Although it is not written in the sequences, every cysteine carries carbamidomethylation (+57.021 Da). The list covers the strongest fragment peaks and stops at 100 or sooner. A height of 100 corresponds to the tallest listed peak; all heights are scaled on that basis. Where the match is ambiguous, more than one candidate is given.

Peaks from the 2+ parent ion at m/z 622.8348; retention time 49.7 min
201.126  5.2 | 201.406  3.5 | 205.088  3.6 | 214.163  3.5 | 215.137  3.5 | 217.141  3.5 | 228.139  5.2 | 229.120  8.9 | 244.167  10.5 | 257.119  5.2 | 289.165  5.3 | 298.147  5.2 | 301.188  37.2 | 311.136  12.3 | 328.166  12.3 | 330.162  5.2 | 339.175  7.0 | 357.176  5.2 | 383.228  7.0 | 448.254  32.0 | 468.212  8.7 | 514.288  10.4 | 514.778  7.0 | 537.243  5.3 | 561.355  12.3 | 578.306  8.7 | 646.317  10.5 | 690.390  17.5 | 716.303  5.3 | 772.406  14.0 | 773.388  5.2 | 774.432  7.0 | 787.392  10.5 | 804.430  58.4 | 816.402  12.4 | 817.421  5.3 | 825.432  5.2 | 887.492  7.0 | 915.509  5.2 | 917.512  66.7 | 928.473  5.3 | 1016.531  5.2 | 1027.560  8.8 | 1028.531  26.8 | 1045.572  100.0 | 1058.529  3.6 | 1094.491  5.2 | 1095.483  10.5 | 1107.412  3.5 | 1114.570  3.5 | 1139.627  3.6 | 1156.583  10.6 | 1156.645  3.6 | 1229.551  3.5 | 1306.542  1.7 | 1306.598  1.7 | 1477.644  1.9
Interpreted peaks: 244.167 (y2); 301.188 (y3); 448.254 (y4); 690.390 (y6); 804.430 (y7); 917.512 (y8); 1045.572 (y9); 328.166 (b3); 787.392 (y7-NH3); 1027.560 (y9-H2O); 514.288 (y9-H2O²⁺); 514.778 (y9-NH3²⁺); 578.306 (y10-H2O²⁺); 311.136 (b3-NH3); 357.176 (internal INE)
Peptide: AQQINEIFGPK - 99%
Mods: none
Elemental formula: C56H89N15O17
Calculated monoisotopic mass: 1243.6561 Da
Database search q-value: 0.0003
Order taken from the database: A1-Q2, E6-I7, P10-K11

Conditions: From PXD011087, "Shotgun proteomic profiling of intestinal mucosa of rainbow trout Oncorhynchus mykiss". The origin of the sample is Oncorhynchus mykiss. Sample conditions: material: posterior intestinal mucosa; treatment: Yersinia ruckeri biotype 2 (A7959-11) bath exposure; time: 3 days post exposure; extract: FASP tryptic digest. Protease: trypsin. MS used: TripleTOF 5600.